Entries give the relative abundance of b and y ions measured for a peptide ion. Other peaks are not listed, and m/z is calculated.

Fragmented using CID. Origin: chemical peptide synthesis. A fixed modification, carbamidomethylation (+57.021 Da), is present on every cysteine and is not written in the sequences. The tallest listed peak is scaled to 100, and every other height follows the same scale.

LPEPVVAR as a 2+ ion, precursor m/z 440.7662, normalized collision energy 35
175.119|2 y1+
211.144|9 b2+
246.156|9 y2+
271.176|4 y5++
335.698|1 y6++
340.187|18 b3+
345.224|5 y3+
384.224|100 y7++
444.293|1 y4+
541.346|63 y5+
670.388|22 y6+
767.441|5 y7+

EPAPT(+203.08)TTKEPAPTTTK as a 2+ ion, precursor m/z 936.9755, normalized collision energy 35
298.140|1 b3+
349.208|15 y3+
450.256|2 y4+
537.295|3 y10++
547.309|41 y5+
579.780|2 b9++
663.825|9 b11++
699.320|2 b5+
715.398|76 y7+
762.875|12 b13++
788.409|63 y13++
813.399|8 b14++
823.928|22 y14++
844.441|30 y8+
863.923|3 b15++
872.454|100 y15++
901.415|11 b7+
972.536|17 y9+
1029.510|4 b8+
1073.584|2 y10+
1158.552|9 b9+
1174.631|8 y11+
1326.642|16 b11+
1524.743|12 b13+
1625.791|5 b14+
1646.848|4 y14+

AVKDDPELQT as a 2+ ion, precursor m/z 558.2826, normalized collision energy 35
171.113|2 b2+
248.124|12 y2+
299.208|4 b3+
361.208|5 y3+
378.182|2 b7++
414.235|6 b4+
434.724|17 b8++
473.230|4 y8++
490.251|29 y4+
498.753|100 b9++
522.764|10 y9++
529.262|32 b5+
587.304|23 y5+
626.314|3 b6+
702.330|4 y6+
755.357|24 b7+
817.357|7 y7+
868.441|48 b8+
945.452|19 y8+
996.500|12 b9+

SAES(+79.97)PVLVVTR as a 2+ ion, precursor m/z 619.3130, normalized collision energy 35
175.119|4 y1+
276.167|3 y2+
288.119|100 b3+
343.732|3 y6++
375.235|16 y3+
474.303|7 y4+
475.757|2 y8++
540.278|4 y9++
575.797|2 y10++
587.388|12 y5+
686.456|1 y6+
764.323|5 b7+
783.509|7 y7+
863.391|2 b8+
950.507|53 y8+
1063.507|8 b10+

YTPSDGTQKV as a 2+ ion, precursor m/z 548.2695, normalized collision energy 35
246.181|6 y2+
265.118|40 b2+
416.214|46 y8++
449.203|2 b4+
466.738|2 y9++
475.287|3 y4+
489.730|13 b9++
532.309|4 y5+
647.336|1 y6+
831.421|100 y8+
850.358|6 b8+
978.453|2 b9+

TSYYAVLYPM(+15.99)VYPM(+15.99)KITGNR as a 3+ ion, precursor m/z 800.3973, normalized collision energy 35
344.709|1 y6++
352.150|3 b3+
447.231|3 y4+
466.753|6 y8++
515.214|5 b4+
548.284|7 y9++
560.315|1 y5+
586.251|7 b5+
671.336|3 y11++
685.319|16 b6+
719.863|49 y12++
857.936|100 y14++
907.471|68 y15++
932.498|6 y8+
942.989|65 y16++
961.467|8 b8+
1024.521|35 y17++
1095.562|3 y9+
1106.052|19 y18++

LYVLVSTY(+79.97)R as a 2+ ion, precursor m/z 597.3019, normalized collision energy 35
277.155|30 b2+
376.223|32 b3+
418.149|10 y2+
459.228|6 y7++
489.307|32 b4+
519.196|20 y3+
540.760|4 y8++
588.376|98 b5+
606.228|100 y4+
675.408|9 b6+
705.297|52 y5+
776.455|3 b7+
818.381|52 y6+
917.449|38 y7+
1019.485|2 b8+
1080.513|1 y8+

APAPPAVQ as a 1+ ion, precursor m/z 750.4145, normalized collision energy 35
337.187|6 b4+
414.235|4 y4+
434.240|2 b5+
505.277|9 b6+
511.287|100 y5+
582.325|9 y6+
604.345|60 b7+
679.377|2 y7+

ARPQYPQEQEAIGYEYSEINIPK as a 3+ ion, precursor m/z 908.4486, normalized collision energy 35
308.664|1 b5++
357.250|4 y3+
421.219|4 b7++
471.293|5 y4+
482.261|3 y8++
546.782|2 y9++
549.770|1 b9++
584.377|5 y5+
614.291|8 b10++
616.320|7 b5+
628.314|5 y10++
649.810|18 b11++
656.825|4 y11++
706.352|33 b12++
713.419|9 y6+
734.863|10 b13++
748.885|5 y13++
800.451|15 y7+
813.406|10 y14++
816.394|21 b14++
841.432|6 b7+
877.436|20 y15++
880.916|56 b15++
941.957|2 y16++
962.447|14 b16++
963.515|20 y8+
970.474|4 b8+
1005.986|8 y17++
1054.513|7 y18++
1070.484|10 b18++
1092.557|12 y9+
1098.533|3 b9+
1127.027|19 b19++
1136.044|2 y19++
1184.048|8 b20++
1200.074|2 y20++
1227.575|4 b10+
1240.590|100 b21++
1248.600|4 y21++
1255.620|10 y10+
1289.116|3 b22++
1298.612|4 b11+
1312.642|22 y11+
1411.696|2 b12+
1425.726|4 y12+
1468.718|1 b13+
1496.763|2 y13+

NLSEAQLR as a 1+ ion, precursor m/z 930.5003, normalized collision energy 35
288.203|4 y2+
315.166|2 b3+
416.262|8 y3+
444.209|2 b4+
487.299|100 y4+
515.246|11 b5+
616.341|3 y5+
643.305|13 b6+
703.373|15 y6+
756.389|25 b7+
816.457|15 y7+

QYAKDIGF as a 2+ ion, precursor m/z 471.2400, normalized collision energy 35
166.086|57 y1+
223.108|100 y2+
388.701|43 b7++
451.219|29 y4+
579.314|43 y5+
650.351|43 y6+

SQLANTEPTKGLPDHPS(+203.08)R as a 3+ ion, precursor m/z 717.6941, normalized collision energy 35
216.098|11 b2+
329.182|12 b3+
350.175|7 y4++
400.219|6 b4+
456.215|19 y6++
512.757|2 y7++
514.262|3 b5+
541.267|2 y8++
562.283|14 y3+
564.288|4 b11++
605.315|4 y9++
615.310|4 b6+
620.830|7 b12++
669.357|2 b13++
699.342|25 y4+
704.365|20 y11++
726.870|3 b14++
744.352|3 b7+
768.886|8 y12++
795.400|7 b15++
814.369|2 y5+
819.410|27 y13++
841.405|1 b8+
876.432|26 y14++
911.422|84 y6+
942.453|1 b9+
968.492|100 y16++
1024.506|1 y7+
1070.548|1 b10+
1081.527|4 y8+
1127.569|4 b11+
1240.653|13 b12+
1407.723|1 y11+
1452.733|8 b14+